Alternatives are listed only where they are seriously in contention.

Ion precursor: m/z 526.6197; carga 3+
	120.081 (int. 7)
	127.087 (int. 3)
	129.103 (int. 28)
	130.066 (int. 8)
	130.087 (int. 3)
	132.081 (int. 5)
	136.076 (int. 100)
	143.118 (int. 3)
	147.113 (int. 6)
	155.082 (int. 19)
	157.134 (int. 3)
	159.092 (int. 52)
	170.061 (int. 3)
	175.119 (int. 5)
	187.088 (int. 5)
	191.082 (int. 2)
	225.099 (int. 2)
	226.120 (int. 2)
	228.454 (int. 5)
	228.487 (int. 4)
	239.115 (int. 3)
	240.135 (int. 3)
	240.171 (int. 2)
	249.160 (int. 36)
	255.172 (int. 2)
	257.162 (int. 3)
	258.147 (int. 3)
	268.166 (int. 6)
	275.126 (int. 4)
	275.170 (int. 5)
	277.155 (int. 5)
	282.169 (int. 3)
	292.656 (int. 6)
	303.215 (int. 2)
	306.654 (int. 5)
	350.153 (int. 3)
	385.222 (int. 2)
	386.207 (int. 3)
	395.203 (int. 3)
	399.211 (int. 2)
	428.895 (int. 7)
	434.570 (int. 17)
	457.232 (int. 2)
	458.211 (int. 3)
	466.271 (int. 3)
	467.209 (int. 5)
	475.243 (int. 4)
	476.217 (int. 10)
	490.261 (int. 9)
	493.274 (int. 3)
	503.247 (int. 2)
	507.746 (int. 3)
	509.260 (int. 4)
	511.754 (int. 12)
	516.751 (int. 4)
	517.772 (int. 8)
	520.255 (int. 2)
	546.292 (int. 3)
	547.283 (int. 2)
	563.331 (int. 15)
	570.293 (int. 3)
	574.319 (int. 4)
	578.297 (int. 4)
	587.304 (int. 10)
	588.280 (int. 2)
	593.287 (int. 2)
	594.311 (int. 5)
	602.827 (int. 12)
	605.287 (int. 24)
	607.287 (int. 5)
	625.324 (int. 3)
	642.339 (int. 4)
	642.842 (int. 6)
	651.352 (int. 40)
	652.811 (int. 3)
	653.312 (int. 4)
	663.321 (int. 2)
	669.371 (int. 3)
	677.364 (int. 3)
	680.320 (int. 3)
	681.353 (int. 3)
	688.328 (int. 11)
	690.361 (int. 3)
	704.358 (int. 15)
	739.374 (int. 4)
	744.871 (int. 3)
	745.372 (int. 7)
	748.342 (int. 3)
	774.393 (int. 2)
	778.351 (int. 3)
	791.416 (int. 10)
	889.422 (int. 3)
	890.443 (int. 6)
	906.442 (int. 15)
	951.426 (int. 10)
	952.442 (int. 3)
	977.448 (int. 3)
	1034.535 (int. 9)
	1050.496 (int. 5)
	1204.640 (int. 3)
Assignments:
147.113 y1
303.215 y2
563.331 y4
282.169 y4^2
791.416 y6
906.442 y7
1034.535 y8
517.772 y8^2
574.319 y9^2
1204.640 y10
602.827 y10^2
651.352 y11^2
434.570 y11^3
277.155 b2
129.103 y1-H2O
130.087 y1-NH3
774.393 y6-NH3
889.422 y7-NH3
509.260 y8-NH3^2
594.311 y10-NH3^2
642.842 y11-NH3^2
249.160 a2
127.087 internal PG-CO
155.082 internal PG
268.166 internal LPG
136.076 Imm-Y
Candidate peptides:
1. YLPGIKDNNPYRK: 99%
Molecular formula: C72H112N20O20 | Precursor mass error: +0.7 ppm | Share of listed intensity explained: 49% | Bonds covered: 9 of 12 | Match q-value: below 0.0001 | From protein: DNA polymerase theta (POLQ, O75417) | Protein's organism: Homo sapiens | Measured neutral mass: 1576.837 Da
Likely interfering peptide: HKEPGSGSGGGVYWVDSQQK/4 at m/z 526.50, with y2 275.170, b3 395.203, y4 490.261, y5 605.287, y6 704.358, y7 890.443, b11 951.426, b12 1050.496

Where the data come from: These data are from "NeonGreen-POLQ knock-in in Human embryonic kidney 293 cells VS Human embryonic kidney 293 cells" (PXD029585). Organism(s): Homo sapiens. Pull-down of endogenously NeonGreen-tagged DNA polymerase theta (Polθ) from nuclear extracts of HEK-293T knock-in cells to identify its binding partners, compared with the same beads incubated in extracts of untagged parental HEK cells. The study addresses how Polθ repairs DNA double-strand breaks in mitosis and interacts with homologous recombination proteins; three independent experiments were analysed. Experimental condition: strain: HEK-293T; material: nuclear extract; extract: mNeonGreen-Trap immunoprecipitation. The protein sample was treated with trypsin for digestion. Which instrument and fragmentation? Orbitrap Exploris 480 and HCD.